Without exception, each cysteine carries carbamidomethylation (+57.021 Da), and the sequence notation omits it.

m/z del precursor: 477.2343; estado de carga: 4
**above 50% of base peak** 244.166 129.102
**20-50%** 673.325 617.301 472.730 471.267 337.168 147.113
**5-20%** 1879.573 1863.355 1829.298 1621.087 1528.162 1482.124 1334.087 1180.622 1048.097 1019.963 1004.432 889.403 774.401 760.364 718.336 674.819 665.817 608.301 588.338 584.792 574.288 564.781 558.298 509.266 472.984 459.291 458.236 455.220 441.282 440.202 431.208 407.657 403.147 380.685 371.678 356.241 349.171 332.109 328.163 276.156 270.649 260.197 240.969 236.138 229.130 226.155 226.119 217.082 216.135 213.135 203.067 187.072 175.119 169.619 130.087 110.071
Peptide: RKADSDSEDKGEESKPK
Confidence: near certain, 99%
Molecular formula: C76H128N24O33
Theoretical neutral mass: 1904.9076 Da
Share of listed intensity explained: 78%
Protein: Chromobox protein homolog 1 (CBX1, P83916)
Position in protein: 85-101
Residues whose order the peaks leave open: R1-A3, G11-E12, S14-K15
Peaks accounted for:
mz,ion
129.102,y1-18
130.087,y1-17
147.113,y1
169.619,b3-18^2+
187.072,internal AD
203.067,internal DS
216.135,internal SK
217.082,internal SE
226.155,y2-18
236.138,b4^2+
244.166,y2
270.649,b5-18^2+
328.163,b6-18^2+
332.109,internal DSE
337.168,b6^2+
356.241,b3
371.678,b7-18^2+
380.685,b7^2+
403.147,internal GEES
440.202,b12^3+
441.282,y4-18
459.291,y4
471.267,b4
472.730,prec-18^4+
472.984,prec-17^4+
509.266,y9^2+
558.298,b5
564.781,y10-18^2+
588.338,y5
608.301,y11-18^2+
617.301,y11^2+
665.817,y12-18^2+
673.325,b6
674.819,y12^2+
718.336,y13^2+
760.364,b7
774.401,y7
889.403,b8
1004.432,b9

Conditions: Organism(s): Homo sapiens. Enzyme used for proteolysis: trypsin. Fragmentation | HCD.